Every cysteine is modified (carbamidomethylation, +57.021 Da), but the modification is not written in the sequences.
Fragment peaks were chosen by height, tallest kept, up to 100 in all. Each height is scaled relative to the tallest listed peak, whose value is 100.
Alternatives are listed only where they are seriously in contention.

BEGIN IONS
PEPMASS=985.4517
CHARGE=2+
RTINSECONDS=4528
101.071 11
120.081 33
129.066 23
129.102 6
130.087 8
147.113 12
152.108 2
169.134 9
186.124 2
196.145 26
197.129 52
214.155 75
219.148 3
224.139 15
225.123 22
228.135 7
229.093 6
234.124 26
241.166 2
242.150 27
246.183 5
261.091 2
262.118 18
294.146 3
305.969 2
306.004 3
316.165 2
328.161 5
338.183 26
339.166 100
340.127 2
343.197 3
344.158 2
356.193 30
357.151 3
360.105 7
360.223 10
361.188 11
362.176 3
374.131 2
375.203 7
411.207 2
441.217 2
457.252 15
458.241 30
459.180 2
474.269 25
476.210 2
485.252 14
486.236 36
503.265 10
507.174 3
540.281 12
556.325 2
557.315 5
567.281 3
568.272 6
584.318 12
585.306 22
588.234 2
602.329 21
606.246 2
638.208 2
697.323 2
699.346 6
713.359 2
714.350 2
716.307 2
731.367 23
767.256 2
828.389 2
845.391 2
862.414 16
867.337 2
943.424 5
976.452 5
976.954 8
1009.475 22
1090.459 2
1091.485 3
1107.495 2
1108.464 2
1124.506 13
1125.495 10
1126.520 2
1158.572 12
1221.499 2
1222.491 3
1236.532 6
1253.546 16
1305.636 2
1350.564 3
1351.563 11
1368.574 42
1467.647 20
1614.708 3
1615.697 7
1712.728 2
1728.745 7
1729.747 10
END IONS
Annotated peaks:
m/z 147.113: y1
m/z 246.183: y2
m/z 360.223: y3
m/z 474.269: y4
m/z 731.367: y6
m/z 862.414: y7
m/z 1009.475: y8
m/z 1124.506: y9
m/z 1253.546: y10
m/z 1467.647: y12
m/z 1614.708: y13
m/z 1728.745: y14
m/z 242.150: b2
m/z 356.193: b3
m/z 503.265: b4
m/z 602.329: b5
m/z 1368.574: b11
m/z 129.102: y1-H2O
m/z 130.087: y1-NH3
m/z 343.197: y3-NH3
m/z 713.359: y6-H2O
m/z 714.350: y6-NH3
m/z 845.391: y7-NH3
m/z 1107.495: y9-NH3
m/z 1236.532: y10-NH3
m/z 224.139: b2-H2O
m/z 225.123: b2-NH3
m/z 338.183: b3-H2O
m/z 339.166: b3-NH3
m/z 485.252: b4-H2O
m/z 486.236: b4-NH3
m/z 584.318: b5-H2O
m/z 585.306: b5-NH3
m/z 699.346: b6-H2O
m/z 828.389: b7-H2O
m/z 943.424: b8-H2O
m/z 1091.485: b9-NH3
m/z 1222.491: b10-NH3
m/z 1350.564: b11-H2O
m/z 1351.563: b11-NH3
m/z 101.071: a1
m/z 214.155: a2
m/z 976.452: precursor-H2O++
m/z 976.954: precursor-NH3++
m/z 228.135: int(IN)
m/z 229.093: int(NN)
m/z 234.124: int(NF-CO)
m/z 261.091: int(ME)
m/z 262.118: int(NF)
m/z 328.161: int(NNV)
m/z 357.151: int(QNN)
m/z 360.105: int(DED)
m/z 361.188: int(NFV)
m/z 375.203: int(INF)
m/z 507.174: int(DEDF)
m/z 120.081: F immonium
m/z 1729.747: y14 iso1
Likeliest peptide: QINFVDEDFMEQNNVK
Chance of being right: 0.99
Modifications: none
Precursor mass error: +0.1 ppm
Matched intensity: 76%
Bond coverage: 14 of 15
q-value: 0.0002
Taxon: Clostridioides difficile
Order not shown by the fragments: Q1-I2

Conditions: The sample was obtained from Clostridioides difficile 630. The sample: strain: 630; material: spores; extract: total spore proteins, urea 8 M. Cleaved with trypsin. Measured on Q Exactive HF (HCD).